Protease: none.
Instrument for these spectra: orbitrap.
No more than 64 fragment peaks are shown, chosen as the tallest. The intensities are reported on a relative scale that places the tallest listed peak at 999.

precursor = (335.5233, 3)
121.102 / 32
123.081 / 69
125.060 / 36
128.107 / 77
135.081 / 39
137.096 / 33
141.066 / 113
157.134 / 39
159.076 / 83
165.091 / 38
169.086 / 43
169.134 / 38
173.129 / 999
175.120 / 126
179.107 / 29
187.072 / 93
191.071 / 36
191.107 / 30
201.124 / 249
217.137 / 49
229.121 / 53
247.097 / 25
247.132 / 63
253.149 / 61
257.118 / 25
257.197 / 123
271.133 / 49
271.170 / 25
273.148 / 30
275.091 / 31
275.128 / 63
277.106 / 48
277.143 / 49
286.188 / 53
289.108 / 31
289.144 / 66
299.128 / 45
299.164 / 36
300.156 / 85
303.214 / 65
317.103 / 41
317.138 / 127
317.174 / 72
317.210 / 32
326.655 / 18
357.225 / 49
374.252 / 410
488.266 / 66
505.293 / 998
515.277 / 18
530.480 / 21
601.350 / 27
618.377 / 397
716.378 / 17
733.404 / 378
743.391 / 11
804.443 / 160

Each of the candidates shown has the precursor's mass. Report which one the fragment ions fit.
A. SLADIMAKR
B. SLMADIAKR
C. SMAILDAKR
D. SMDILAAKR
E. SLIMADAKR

A

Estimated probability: 99%
Marked peaks: 159.076 (AD-CO internal), 173.129 (a2), 175.120 (y1), 187.072 (AD internal), 201.124 (b2), 229.121 (DI internal), 253.149 (y4++), 286.188 (y2-NH3), 300.156 (LAD internal), 303.214 (y2), 357.225 (y3-NH3), 374.252 (y3), 488.266 (y4-NH3), 505.293 (y4), 601.350 (y5-NH3), 618.377 (y5), 716.378 (y6-NH3), 733.404 (y6), 804.443 (y7)